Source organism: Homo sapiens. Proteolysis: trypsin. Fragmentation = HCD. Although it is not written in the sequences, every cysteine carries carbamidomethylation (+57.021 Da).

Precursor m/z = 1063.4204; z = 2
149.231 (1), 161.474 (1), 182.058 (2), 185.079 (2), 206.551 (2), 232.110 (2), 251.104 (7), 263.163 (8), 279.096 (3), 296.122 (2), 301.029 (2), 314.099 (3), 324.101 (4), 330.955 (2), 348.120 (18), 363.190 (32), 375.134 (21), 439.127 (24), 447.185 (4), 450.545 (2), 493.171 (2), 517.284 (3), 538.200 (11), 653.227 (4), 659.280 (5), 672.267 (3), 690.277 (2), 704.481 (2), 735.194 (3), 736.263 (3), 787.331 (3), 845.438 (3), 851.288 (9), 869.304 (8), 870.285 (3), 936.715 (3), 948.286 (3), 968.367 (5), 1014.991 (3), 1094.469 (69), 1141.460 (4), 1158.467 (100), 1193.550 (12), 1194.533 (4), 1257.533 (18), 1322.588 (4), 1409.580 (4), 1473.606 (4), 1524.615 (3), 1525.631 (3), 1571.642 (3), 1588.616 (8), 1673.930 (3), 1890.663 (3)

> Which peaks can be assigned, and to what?
* 659.280 = y(5)
* 787.331 = y(6)
* 1158.467 = y(9)
* 1257.533 = y(10)
* 1473.606 = y(12)
* 1588.616 = y(13)
* 279.096 = b(2)
* 439.127 = b(3)
* 538.200 = b(4)
* 653.227 = b(5)
* 869.304 = b(7)
* 968.367 = b(8)
* 1094.469 = y(9)-CH4SO
* 1141.460 = y(9)-NH3
* 851.288 = b(7)-H2O
* 251.104 = a(2)
* 324.101 = int(YC)
* 375.134 = int(CVD)

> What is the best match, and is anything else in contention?
* DYCVDSEVPNCQSSYM(ox)R (99%)

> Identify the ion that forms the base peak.
The peak at m/z 1158.467 is assigned to y(9), which represents the last 9 residues (PNCQSSYMR), charge 1+.

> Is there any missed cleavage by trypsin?
None.

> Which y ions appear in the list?
y5, y6, y9, y10, y12 and y13.

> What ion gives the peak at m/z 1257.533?
m/z 1257.533 is assigned as y(10), that is, the last 10 residues (VPNCQSSYMR), charge 1+.